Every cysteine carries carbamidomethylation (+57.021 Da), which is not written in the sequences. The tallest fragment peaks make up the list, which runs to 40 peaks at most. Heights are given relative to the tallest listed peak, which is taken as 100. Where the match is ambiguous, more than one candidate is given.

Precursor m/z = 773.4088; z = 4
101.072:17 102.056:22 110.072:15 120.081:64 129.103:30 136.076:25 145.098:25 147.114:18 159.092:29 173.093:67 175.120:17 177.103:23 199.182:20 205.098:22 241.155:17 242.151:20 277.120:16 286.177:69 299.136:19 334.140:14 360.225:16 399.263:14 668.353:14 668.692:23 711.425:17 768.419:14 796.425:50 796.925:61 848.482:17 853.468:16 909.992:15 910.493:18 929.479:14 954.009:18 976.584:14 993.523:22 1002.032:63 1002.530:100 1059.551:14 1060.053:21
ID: TALLQGFELDPSNLGGWSLDKHHTLNVK
Reliability: 0.90
PTMs: none
Precursor error: +4.1 ppm
Matched intensity: 87%
Cleavages seen: 12 of 27
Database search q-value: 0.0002
Order taken from the database: T1-A2, Q5-L9, P11-S12, N13-L14, G15-D20, H23-L25, N26-V27
Identified fragments: 1002.530 is y18²⁺+i, 286.177 is b3, 173.093 is b2, 120.081 is imm. F, 1002.032 is y18²⁺, 796.925 is y14²⁺+i, 796.425 is y14²⁺, 129.103 is y1-H2O, 159.092 is imm. W, 145.098 is a2, 177.103 is internal-GF-CO, 668.692 is y18³⁺+i, 102.056 is imm. E, 993.523 is y18-NH3²⁺, 205.098 is internal-GF, 1060.053 is y19²⁺+i, 242.151 is internal-LQ, 299.136 is internal-PSN, 147.114 is y1, 910.493 is y16²⁺+i, 101.072 is imm. Q, 711.425 is y6, 848.482 is y7, 360.225 is y3, 277.120 is internal-FE, 909.992 is y16²⁺, 110.072 is imm. H, 668.353 is y18³⁺, 1059.551 is y19²⁺, 334.140 is internal-GFE, 399.263 is b4, 976.584 is y8

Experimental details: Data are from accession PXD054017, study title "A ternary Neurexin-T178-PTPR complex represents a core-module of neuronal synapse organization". Organisms in this study: Mus musculus and Rattus norvegicus. Proteins were proteolysed with trypsin. Fragmentation: HCD.